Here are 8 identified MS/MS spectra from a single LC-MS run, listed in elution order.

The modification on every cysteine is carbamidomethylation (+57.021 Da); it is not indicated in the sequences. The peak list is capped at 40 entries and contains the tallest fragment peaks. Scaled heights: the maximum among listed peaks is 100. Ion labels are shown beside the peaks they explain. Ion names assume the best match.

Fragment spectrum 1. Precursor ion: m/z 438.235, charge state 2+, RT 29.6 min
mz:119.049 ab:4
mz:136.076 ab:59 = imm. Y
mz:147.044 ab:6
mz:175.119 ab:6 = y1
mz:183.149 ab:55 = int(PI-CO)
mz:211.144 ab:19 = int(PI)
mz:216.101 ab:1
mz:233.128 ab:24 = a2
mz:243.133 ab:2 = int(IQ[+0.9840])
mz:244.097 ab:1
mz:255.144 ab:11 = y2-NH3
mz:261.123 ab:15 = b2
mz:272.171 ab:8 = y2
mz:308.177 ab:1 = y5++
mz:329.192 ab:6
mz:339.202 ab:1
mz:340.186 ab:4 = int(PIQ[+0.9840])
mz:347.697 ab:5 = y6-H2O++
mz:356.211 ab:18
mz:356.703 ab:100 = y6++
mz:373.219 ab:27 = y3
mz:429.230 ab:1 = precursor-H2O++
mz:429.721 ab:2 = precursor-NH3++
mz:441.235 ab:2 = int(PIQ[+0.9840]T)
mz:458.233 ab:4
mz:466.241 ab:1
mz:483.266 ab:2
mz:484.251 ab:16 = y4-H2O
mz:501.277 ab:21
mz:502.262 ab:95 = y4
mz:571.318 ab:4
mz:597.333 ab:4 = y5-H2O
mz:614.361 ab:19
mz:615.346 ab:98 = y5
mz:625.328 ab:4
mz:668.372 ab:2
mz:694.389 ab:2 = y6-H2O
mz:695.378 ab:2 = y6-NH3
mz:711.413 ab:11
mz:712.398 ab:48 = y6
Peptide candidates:
  YPIQ[+0.9840]TPR: 99%

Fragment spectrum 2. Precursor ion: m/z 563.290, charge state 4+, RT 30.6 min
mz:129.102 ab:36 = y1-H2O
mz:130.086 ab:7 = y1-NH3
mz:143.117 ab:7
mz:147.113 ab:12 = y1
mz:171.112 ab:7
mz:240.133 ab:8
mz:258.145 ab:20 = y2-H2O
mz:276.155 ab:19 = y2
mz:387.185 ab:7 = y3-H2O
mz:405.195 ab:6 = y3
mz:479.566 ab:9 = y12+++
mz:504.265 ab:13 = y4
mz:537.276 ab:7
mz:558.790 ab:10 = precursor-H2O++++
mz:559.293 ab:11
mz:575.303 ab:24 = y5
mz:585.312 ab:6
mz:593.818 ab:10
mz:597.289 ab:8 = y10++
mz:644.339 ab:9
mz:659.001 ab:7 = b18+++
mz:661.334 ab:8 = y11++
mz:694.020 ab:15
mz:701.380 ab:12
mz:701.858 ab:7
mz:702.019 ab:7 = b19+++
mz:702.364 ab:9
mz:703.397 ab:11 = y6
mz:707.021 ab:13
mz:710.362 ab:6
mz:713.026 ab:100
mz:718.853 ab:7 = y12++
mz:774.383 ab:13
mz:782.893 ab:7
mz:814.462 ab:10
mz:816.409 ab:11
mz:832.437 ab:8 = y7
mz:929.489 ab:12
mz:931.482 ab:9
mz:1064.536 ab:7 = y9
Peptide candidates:
  [+42.0106]-LGGKLSSEDKETMEKAVEEK: 90%
Protein: Endoplasmic reticulum chaperone BiP (HSPA5, P11021)
Residues: 582-601
Taxon: Homo sapiens

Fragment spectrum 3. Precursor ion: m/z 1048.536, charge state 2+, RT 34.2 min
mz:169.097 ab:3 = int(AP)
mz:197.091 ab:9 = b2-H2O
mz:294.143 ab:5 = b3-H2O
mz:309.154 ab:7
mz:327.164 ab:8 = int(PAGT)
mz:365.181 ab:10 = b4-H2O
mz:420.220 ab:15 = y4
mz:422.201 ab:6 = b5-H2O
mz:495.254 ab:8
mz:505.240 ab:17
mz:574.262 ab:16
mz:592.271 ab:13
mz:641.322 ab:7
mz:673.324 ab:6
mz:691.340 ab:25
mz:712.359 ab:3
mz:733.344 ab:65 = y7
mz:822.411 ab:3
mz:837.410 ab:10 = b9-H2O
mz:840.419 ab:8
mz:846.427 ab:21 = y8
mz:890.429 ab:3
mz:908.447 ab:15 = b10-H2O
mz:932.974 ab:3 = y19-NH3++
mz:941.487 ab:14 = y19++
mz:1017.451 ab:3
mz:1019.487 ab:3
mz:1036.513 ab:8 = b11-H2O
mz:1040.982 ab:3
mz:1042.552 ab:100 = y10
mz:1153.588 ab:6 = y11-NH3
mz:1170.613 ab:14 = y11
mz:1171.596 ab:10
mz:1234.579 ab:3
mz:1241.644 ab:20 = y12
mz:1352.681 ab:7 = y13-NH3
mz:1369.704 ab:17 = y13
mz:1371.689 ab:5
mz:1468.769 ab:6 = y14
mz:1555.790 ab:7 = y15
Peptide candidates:
  [+42.0106]-TAPAGTSVQAQPVLPTDSASR: 99%
Protein: Brevican core protein (BCAN, Q96GW7)
Residues: 618-638
Taxon: Homo sapiens

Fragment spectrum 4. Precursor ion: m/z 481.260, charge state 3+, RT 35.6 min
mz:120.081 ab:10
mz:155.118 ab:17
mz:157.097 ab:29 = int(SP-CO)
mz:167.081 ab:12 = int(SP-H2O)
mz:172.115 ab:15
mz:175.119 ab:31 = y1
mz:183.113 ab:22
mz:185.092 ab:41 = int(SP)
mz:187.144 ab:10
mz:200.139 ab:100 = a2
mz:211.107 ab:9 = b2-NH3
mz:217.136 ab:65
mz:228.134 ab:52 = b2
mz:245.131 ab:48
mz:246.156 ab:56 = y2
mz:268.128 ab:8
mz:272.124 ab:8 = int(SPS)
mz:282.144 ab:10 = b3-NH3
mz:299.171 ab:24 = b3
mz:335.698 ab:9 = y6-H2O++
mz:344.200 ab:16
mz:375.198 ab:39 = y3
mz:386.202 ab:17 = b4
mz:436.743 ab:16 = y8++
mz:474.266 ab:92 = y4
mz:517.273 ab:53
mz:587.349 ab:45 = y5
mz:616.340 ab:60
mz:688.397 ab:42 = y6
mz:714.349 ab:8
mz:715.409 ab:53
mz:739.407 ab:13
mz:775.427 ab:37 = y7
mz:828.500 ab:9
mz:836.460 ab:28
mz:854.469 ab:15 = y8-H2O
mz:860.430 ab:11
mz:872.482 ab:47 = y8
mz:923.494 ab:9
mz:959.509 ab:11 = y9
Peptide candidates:
  NLASPSPSTLVEAR: 99%
Protein: Brevican core protein (BCAN, Q96GW7)
Residues: 550-563
Taxon: Homo sapiens

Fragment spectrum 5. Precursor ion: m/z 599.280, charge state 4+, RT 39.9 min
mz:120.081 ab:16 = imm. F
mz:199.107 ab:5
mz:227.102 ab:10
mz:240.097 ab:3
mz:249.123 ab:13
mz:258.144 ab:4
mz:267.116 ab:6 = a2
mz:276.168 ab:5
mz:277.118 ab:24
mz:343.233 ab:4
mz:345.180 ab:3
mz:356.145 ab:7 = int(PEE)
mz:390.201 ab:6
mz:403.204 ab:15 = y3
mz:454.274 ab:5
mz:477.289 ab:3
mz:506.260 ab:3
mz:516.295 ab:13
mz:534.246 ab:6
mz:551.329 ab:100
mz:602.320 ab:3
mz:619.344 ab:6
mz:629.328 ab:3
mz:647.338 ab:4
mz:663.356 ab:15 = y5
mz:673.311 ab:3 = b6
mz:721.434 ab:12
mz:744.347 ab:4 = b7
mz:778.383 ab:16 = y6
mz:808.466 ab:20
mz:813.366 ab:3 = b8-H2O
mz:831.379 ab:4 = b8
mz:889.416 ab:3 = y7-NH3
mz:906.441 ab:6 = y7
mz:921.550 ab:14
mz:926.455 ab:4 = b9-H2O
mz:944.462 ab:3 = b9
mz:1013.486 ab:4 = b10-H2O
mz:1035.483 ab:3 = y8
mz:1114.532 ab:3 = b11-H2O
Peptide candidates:
  MYGAHLASISTPEEQDFINNR as its M+1 isotope: 90%
Protein: Brevican core protein (BCAN, Q96GW7)
Residues: 718-738
Taxon: Homo sapiens

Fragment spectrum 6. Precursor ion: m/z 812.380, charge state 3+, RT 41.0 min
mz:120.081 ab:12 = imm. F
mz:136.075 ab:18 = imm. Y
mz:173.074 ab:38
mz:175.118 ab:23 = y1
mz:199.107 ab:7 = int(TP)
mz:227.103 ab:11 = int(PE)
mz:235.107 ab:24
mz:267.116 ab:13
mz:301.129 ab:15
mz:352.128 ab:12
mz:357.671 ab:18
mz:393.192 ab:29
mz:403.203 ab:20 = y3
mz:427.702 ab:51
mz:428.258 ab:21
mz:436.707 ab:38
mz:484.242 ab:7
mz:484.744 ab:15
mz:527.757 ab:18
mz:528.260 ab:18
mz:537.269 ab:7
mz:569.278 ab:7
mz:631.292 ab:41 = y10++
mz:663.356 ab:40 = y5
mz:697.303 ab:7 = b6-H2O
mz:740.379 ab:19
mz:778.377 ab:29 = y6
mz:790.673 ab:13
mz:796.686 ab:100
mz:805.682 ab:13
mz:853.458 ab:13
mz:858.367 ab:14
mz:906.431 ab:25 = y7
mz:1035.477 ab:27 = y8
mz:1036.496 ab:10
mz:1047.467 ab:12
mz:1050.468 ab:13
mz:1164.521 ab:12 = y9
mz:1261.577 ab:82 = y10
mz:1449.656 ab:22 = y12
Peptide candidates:
  [+42.0106]-MYGAHLASISTPEEQDFINNR: 90%
Protein: Brevican core protein (BCAN, Q96GW7)
Residues: 718-738
Taxon: Homo sapiens

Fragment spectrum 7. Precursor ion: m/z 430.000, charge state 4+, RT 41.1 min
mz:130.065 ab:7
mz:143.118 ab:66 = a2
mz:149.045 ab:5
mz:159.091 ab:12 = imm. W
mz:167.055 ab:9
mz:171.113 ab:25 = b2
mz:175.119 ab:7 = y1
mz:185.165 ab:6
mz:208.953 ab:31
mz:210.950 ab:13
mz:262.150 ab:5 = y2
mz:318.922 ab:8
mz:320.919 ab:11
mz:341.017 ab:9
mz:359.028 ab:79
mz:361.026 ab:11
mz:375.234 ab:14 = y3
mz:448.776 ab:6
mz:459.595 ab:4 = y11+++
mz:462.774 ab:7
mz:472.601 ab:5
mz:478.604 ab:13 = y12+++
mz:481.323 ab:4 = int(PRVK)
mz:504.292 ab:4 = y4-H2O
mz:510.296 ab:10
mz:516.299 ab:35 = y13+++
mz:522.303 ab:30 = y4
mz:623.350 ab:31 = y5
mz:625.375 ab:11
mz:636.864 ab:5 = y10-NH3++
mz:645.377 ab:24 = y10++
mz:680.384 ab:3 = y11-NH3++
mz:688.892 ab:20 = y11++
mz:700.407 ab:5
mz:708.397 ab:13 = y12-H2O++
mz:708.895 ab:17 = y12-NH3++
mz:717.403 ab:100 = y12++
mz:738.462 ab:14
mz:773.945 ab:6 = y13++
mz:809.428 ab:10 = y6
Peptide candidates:
  AVLGSPRVKWTFLSR: 90%
Protein: Brevican core protein (BCAN, Q96GW7)
Residues: 70-84
Taxon: Homo sapiens

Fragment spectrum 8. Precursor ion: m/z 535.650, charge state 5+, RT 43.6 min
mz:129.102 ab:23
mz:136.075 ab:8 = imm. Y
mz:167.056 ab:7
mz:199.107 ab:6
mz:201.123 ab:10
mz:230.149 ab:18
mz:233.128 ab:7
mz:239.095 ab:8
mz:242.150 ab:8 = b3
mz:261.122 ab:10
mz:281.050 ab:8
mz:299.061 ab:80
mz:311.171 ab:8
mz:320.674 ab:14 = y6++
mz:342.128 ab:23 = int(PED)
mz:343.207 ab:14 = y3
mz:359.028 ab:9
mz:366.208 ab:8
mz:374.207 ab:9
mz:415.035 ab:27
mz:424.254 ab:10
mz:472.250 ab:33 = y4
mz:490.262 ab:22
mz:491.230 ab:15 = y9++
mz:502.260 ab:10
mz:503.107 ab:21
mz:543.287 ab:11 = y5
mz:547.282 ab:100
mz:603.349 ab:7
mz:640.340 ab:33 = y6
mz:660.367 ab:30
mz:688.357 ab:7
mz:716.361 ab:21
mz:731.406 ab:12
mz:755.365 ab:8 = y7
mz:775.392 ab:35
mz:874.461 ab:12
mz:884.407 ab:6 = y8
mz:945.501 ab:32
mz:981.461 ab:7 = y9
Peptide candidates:
  GAIYSIPIMEDGGGGSSTPEDPAEAPR: 90%
Protein: Brevican core protein (BCAN, Q96GW7)
Residues: 403-429
Taxon: Homo sapiens

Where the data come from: The specimen is from Homo sapiens. Peptides were generated by digestion with trypsin. Fragmented using HCD.